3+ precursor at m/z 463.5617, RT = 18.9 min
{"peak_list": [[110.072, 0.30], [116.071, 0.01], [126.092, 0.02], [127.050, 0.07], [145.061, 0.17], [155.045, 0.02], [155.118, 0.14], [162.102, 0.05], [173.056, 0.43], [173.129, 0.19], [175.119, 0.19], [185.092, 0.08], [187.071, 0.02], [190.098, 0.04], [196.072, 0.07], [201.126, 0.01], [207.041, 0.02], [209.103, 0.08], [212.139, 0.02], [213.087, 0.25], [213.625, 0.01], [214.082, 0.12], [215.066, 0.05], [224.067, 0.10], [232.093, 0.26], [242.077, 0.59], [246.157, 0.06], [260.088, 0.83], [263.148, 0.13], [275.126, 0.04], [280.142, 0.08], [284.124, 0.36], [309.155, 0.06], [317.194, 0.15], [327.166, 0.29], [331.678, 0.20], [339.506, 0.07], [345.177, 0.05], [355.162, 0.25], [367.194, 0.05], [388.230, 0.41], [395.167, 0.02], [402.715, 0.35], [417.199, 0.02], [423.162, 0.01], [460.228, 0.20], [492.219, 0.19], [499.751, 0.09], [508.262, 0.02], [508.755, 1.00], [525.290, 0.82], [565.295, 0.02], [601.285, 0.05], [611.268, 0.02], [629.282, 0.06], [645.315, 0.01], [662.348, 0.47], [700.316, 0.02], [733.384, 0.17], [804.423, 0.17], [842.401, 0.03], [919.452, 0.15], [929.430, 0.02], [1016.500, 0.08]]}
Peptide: DGSIPDAAHHAAAR, probability 99%
Error: +2.9 ppm
Intensity explained: 85%
Peaks accounted for:
* 110.072 = imm(H)
* 145.061 = a(2)
* 155.045 = b(2)-H2O
* 173.056 = b(2)
* 175.119 = y(1)
* 185.092 = int PD-CO
* 187.071 = int DA
* 209.103 = int AH
* 213.087 = int PD
* 232.093 = a(3)
* 242.077 = b(3)-H2O
* 246.157 = y(2)
* 260.088 = b(3)
* 263.148 = y(5) 2+
* 275.126 = int HH
* 280.142 = int AAH
* 284.124 = int PDA
* 317.194 = y(3)
* 331.678 = y(6) 2+
* 355.162 = b(4)-H2O
* 367.194 = y(7) 2+
* 388.230 = y(4)
* 395.167 = int DAAH
* 402.715 = y(8) 2+
* 417.199 = int AAHH
* 460.228 = y(9) 2+
* 492.219 = b(10)-H2O 2+
* 499.751 = y(10)-H2O 2+
* 508.262 = y(5)-NH3
* 508.755 = y(10) 2+
* 525.290 = y(5)
* 565.295 = y(11) 2+
* 629.282 = int PDAAHH
* 645.315 = y(6)-NH3
* 662.348 = y(6)
* 733.384 = y(7)
* 804.423 = y(8)
* 919.452 = y(9)
* 1016.500 = y(10)

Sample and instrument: The sample is from Microbacterium sp. The sample: strain: Viu2A. Protease: trypsin. The experiment used Q Exactive HF as its mass spectrometer.